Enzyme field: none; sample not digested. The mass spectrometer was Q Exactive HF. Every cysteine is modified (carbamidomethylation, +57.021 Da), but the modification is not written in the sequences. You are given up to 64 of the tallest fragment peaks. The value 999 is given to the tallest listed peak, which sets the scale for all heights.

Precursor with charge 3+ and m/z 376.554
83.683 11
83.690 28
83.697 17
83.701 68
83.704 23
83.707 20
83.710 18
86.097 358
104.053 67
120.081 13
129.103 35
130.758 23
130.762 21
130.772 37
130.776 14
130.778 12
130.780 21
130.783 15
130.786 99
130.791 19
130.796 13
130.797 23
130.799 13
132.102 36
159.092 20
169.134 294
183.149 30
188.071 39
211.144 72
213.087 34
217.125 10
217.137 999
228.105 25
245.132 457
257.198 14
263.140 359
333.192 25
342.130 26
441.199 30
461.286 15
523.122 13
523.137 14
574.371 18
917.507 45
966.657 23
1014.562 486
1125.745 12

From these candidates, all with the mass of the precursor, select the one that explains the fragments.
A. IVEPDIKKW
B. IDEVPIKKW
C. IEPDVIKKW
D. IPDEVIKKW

Choice D, IPDEVIKKW.

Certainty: very strong
Interpreted peaks:
ion	m/z
L/I immonium	86.10
W immonium	159.09
a2	183.15
b2	211.14
y2	333.19
internal PDE	342.13
internal PDEV	441.20
y3	461.29
y4	574.37
y7	917.51
y8	1014.56